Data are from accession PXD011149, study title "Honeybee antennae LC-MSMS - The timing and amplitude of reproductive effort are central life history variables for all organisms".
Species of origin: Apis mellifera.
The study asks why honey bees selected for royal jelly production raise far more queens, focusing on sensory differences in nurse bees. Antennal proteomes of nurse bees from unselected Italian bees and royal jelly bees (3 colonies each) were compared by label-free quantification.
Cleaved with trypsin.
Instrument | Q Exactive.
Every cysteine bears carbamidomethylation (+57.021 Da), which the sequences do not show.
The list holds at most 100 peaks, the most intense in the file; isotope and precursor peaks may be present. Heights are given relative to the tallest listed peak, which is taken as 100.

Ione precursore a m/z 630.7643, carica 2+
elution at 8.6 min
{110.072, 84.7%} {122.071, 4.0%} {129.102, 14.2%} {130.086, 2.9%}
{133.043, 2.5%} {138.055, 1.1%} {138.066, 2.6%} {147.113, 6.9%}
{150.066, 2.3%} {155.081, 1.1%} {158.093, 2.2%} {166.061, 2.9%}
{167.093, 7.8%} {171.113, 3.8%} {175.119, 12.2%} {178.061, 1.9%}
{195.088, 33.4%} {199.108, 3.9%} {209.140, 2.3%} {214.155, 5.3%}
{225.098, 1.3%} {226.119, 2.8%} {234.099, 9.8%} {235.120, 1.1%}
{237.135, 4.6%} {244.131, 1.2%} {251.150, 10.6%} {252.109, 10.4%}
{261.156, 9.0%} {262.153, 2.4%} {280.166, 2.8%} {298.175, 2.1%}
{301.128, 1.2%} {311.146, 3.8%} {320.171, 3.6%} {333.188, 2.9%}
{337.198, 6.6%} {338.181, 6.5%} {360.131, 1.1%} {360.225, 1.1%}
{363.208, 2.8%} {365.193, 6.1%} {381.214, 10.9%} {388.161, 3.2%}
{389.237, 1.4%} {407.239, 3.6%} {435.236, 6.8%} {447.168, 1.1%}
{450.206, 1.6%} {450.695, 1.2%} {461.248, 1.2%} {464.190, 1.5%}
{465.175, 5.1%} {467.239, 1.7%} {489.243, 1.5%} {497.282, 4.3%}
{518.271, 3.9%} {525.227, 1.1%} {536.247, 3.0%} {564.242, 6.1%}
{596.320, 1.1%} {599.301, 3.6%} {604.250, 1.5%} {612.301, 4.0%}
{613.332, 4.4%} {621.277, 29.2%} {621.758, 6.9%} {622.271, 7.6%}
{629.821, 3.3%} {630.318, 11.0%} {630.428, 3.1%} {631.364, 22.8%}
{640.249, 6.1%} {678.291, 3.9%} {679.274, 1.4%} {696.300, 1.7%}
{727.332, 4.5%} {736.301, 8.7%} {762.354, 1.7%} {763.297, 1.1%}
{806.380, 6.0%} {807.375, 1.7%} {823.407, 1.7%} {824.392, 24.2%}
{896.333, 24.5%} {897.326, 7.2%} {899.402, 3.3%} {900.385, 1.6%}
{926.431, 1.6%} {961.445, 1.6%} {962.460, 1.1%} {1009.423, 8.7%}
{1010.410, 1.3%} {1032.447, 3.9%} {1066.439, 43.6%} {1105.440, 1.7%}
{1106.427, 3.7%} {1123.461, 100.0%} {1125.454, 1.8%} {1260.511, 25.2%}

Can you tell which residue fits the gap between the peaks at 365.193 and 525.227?
The gap amounts to 160.034; the matching residue is cysteine (C) with carbamidomethylation at residue mass 160.031.

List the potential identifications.
HGGICDCQASR
P(correct): 99%
Not ruled out: none

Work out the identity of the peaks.
110.072 [Imm-H]; 133.043 [Imm-C(cam)]; 158.093 [y1-NH3]; 167.093 [a2]; 171.113 [GI internal]; 175.119 [y1]; 195.088 [b2]; 234.099 [b3-H2O]; 252.109 [b3]; 262.153 [y2]; 311.146 [y5(2+)]; 333.188 [y3]; 337.198 [a4]; 365.193 [b4]; 447.168 [CQAS internal]; 461.248 [y4]; 525.227 [b5]; 604.250 [y5-NH3]; 621.277 [y5]; 621.758 [p-H2O(2+)]; 640.249 [b6]; 736.301 [y6]; 896.333 [y7]; 1009.423 [y8]; 1066.439 [y9]; 1105.440 [y10-H2O]; 1106.427 [y10-NH3]; 1123.461 [y10]
Apparently also in the isolation window: TPVHPNDHVNK (2+, m/z 629.32): 147.113 [y1]; 199.108 [b2]; 261.156 [y2]; 298.175 [b3]; 360.225 [y3]; 435.236 [b4]; 497.282 [y4]; 823.407 [y7]